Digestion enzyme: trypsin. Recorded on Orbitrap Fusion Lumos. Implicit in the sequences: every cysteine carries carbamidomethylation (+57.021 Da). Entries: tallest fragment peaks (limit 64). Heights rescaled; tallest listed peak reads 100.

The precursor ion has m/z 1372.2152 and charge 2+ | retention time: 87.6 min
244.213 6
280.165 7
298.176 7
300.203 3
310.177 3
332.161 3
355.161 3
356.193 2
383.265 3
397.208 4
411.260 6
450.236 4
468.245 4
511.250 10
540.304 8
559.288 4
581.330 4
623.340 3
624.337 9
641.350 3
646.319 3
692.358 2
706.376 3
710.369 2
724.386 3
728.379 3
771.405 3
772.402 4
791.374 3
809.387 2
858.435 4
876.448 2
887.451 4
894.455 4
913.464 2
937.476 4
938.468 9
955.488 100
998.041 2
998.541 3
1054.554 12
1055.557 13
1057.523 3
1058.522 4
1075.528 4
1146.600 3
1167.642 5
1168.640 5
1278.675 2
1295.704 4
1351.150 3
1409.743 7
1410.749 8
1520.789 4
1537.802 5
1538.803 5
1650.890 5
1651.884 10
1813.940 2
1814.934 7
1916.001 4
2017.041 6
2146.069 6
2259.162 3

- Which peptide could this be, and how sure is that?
  STPSLLETTYLQNQLVPSFLNSYK
Chance of being right: 0.99

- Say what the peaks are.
  y2 310.177
y3 397.208
y4 511.250
y5 624.337
y6 771.405
y7 858.435
y8 955.488
y9 1054.554
y10 1167.642
y11 1295.704
y12 1409.743
y13 1537.802
y14 1650.890
y15 1813.940
b7 728.379
y8-H2O 937.476
y8-NH3 938.468
y11-NH3 1278.675
y13-NH3 1520.789
b4-H2O 355.161
b5-H2O 468.245
b6-H2O 581.330
b7-H2O 710.369
b10-H2O 1075.528
internal PSL-H2O 280.165
internal PSL 298.176
internal PSF 332.161
internal LQN 356.193
internal PSLL 411.260
internal PSLLE 540.304
internal PSFLN 559.288
internal PSLLET 641.350
internal PSFLNS 646.319
y9+i 1055.557
y10+i 1168.640
y12+i 1410.749
y13+i 1538.803

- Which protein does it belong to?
  Tubulin interacting protein, putative (EHI_103790, C4LVM1), residues 249 to 272.